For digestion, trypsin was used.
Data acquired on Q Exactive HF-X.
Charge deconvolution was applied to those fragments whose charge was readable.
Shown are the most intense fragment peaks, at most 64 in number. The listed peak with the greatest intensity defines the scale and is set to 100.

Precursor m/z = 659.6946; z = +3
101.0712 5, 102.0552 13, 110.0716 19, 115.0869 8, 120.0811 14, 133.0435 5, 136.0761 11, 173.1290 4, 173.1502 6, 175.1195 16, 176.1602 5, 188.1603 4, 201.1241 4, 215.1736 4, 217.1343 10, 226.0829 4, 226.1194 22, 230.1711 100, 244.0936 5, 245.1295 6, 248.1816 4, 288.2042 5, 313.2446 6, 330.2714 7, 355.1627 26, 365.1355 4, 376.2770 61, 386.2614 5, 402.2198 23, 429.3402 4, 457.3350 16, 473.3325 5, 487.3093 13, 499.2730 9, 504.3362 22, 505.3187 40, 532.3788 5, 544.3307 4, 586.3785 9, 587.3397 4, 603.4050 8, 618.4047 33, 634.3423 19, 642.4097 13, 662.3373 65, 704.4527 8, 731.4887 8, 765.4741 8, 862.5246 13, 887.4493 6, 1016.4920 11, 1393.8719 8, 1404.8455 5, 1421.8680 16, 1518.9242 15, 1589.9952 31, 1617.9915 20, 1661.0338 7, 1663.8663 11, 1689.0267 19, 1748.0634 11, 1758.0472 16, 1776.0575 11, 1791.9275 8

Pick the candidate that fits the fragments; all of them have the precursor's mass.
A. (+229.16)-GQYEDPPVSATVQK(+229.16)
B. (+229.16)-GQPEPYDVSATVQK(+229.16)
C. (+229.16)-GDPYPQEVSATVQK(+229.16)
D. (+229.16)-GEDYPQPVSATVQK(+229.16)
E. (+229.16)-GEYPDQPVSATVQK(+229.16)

Pick C, (+229.16)-GDPYPQEVSATVQK(+229.16).

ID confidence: 99%
Assigned peaks: {"Imm-Q": 101.0712, "Imm-E": 102.0552, "Imm-Y": 136.0761, "whole tag": 230.1711, "int(PQE)": 355.1627, "y(1)": 376.2770, "b(2)": 402.2198, "y(2)-17": 487.3093, "b(3)": 499.2730, "y(2)": 504.3362, "y(3)-17": 586.3785, "y(3)": 603.4050, "a(4)": 634.3423, "b(4)": 662.3373, "y(4)": 704.4527, "y(6)": 862.5246, "b(6)": 887.4493, "b(7)": 1016.4920}